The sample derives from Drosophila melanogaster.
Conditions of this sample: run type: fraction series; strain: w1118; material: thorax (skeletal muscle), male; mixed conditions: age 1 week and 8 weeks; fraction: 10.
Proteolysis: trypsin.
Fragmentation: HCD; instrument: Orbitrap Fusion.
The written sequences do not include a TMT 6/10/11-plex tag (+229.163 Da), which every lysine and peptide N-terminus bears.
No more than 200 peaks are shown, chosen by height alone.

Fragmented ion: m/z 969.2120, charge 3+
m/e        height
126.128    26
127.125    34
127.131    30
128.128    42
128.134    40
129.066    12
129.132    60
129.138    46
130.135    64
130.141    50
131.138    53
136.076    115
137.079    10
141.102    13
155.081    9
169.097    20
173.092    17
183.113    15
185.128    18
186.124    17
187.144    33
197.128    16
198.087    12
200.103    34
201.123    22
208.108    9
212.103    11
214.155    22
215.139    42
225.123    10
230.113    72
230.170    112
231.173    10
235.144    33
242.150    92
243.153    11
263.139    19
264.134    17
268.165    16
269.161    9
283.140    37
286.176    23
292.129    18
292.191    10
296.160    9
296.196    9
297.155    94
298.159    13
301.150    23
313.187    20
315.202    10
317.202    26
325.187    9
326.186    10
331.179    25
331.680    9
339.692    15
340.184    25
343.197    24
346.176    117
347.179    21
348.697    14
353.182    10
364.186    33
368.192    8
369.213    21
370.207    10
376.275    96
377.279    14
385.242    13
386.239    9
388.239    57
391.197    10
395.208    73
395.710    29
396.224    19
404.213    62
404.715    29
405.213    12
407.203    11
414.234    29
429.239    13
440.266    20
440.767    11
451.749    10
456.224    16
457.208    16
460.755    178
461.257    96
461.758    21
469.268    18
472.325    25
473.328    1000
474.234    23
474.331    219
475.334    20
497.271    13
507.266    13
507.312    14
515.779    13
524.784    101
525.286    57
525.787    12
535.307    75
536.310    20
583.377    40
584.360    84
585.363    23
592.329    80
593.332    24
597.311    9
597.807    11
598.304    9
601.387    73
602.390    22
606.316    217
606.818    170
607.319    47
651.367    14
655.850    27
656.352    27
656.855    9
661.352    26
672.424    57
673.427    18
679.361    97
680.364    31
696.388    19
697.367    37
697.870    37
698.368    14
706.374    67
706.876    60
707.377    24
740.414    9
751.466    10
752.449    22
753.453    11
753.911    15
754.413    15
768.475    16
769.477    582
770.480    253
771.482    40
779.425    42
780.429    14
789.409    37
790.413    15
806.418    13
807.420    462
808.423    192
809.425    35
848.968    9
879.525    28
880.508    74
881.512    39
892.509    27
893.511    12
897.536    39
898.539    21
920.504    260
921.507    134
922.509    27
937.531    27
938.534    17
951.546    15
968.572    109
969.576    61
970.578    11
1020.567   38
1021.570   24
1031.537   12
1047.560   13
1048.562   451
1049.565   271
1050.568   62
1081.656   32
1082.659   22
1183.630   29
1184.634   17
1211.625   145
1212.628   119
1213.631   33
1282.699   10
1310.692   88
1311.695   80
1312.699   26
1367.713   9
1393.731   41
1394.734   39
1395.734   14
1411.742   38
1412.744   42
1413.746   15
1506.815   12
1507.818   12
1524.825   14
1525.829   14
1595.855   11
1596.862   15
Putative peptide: SAFGSQLQYVTLATQIAQPAQPK
Assignment confidence: 99%
PTMs: only the fixed ones
Formula: C126[13C]8H215N31[15N]2O38
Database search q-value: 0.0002
Protein match: Adenylyl cyclase-associated protein (capt, Q9VPX6)
Protein positions: 396-418
Order not shown by the fragments: T14-Q15, I16-A17
Fragment annotation: 376.275 [y1]; 473.328 [y2]; 601.387 [y3]; 672.424 [y4]; 769.477 [y5]; 385.242 [y5²⁺]; 897.536 [y6]; 1081.656 [y8]; 317.202 [b1]; 388.239 [b2]; 535.307 [b3]; 592.329 [b4]; 679.361 [b5]; 807.420 [b6]; 920.504 [b7]; 1048.562 [b8]; 1211.625 [b9]; 1310.692 [b10]; 1411.742 [b11]; 1524.825 [b12]; 1595.855 [b13]; 583.377 [y3-H2O]; 584.360 [y3-NH3]; 752.449 [y5-NH3]; 880.508 [y6-NH3]; 951.546 [y7-NH3]; 661.352 [b5-H2O]; 789.409 [b6-H2O]; 1031.537 [b8-NH3]; 1393.731 [b11-H2O]; 1506.815 [b12-H2O]; 507.312 [a3]; 651.367 [a5]; 779.425 [a6]; 892.509 [a7]; 1020.567 [a8]; 1183.630 [a9]; 1282.699 [a10]; 141.102 [int PA-CO]; 155.081 [int AT-H2O]; 169.097 [int PA]; 173.092 [int AT]; 183.113 [int VT-H2O]; 185.128 [int LA]; 187.144 [int TL-CO]; 197.128 [int TL-H2O]; 200.103 [int AQ]; 201.123 [int VT]; 212.103 [int TQ-H2O]; 214.155 [int QL-CO]; 215.139 [int TL]; 230.113 [int TQ]; 235.144 [int YV-CO]; 242.150 [int QL]; 263.139 [int YV]; 264.134 [int QY-CO]; 268.165 [int TLA-H2O]; 283.140 [int ATQ-H2O]; 286.176 [int TLA]; 292.129 [int QY]; 297.155 [int AQP]; 301.150 [int ATQ]; 313.187 [int QIA]; 325.187 [int TQI-H2O]; 343.197 [int TQI]; 346.176 [int YVT-H2O]; 364.186 [int YVT]; 368.192 [int AQPA]; 370.207 [int QLQ]; 391.197 [int QYV]; 405.213 [int LQY]; 414.234 [int LATQ]; 136.076 [immonium Y]; 230.170 [whole tag]; 126.128 [reporter]; 127.125 [reporter]; 127.131 [reporter]; 128.128 [reporter]; 128.134 [reporter]; 129.132 [reporter]; 129.138 [reporter]; 130.135 [reporter]; 130.141 [reporter]; 131.138 [reporter]; 137.079 [immonium Y+i]; 231.173 [whole tag+i]; 243.153 [int QL+i]; 298.159 [int AQP+i]; 347.179 [int YVT-H2O+i]; 377.279 [y1+i]; 474.331 [y2+i]; 475.334 [y2+2i]; 536.310 [b3+i]; 585.363 [y3-NH3+i]; 593.332 [b4+i]; 602.390 [y3+i]; 673.427 [y4+i]; 680.364 [b5+i]; 753.453 [y5-NH3+i]; 770.480 [y5+i]; 771.482 [y5+2i]; 780.429 [a6+i]; 790.413 [b6-H2O+i]; 808.423 [b6+i]; 809.425 [b6+2i]; 881.512 [y6-NH3+i]; 893.511 [a7+i]; 898.539 [y6+i]; 921.507 [b7+i]; 922.509 [b7+2i]; 1021.570 [a8+i]; 1049.565 [b8+i]; 1050.568 [b8+2i]; 1082.659 [y8+i]; 1184.634 [a9+i]; 1212.628 [b9+i]; 1213.631 [b9+2i]; 1311.695 [b10+i]; 1312.699 [b10+2i]; 1394.734 [b11-H2O+i]; 1395.734 [b11-H2O+2i]; 1412.744 [b11+i]; 1413.746 [b11+2i]; 1507.818 [b12-H2O+i]; 1525.829 [b12+i]; 1596.862 [b13+i]